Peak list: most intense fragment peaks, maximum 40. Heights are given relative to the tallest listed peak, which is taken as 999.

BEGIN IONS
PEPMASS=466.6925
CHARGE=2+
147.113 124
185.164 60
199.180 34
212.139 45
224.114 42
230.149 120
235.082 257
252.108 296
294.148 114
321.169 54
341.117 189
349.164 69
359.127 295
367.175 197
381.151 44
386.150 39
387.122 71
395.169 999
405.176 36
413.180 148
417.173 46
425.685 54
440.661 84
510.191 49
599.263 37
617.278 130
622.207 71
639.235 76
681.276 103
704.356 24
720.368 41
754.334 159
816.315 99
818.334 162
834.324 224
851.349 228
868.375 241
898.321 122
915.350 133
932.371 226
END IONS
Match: NHEEEM[Oxidation]K
Estimated probability: 0.99
Other contenders: none close
Mods: oxidation on M6
Formula: C36H57N11O16S
Monoisotopic mass: 931.3705 Da
Matched intensity: 36%
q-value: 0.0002
Source protein: Keratin, type I cytoskeletal 10 (KRT10, P13645)
Location: 286-292
Species: Homo sapiens
Residues whose order the peaks leave open: none
Fragment annotation: 147.11: y(1), 224.11: a(2), 230.15: y(2)-CH4SO, 235.08: b(2)-NH3, 252.11: b(2), 294.15: y(2), 381.15: b(3), 405.18: y(3)-H2O, 510.19: b(4), 617.28: y(5)-CH4SO, 622.21: b(5)-NH3, 639.24: b(5), 681.28: y(5), 754.33: y(6)-CH4SO, 818.33: y(6), 932.37: p

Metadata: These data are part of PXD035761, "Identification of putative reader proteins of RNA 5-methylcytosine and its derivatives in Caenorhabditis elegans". The sample was obtained from Caenorhabditis elegans. The sample: material: whole worm lysate, RNA bait pulldown; time: gravid adult; medium: NGM plates with E. coli HB101. The sample was digested using trypsin. Source instrument: Q Exactive. Processing: isotope clusters collapsed and converted to charge 1; other peaks left as measured.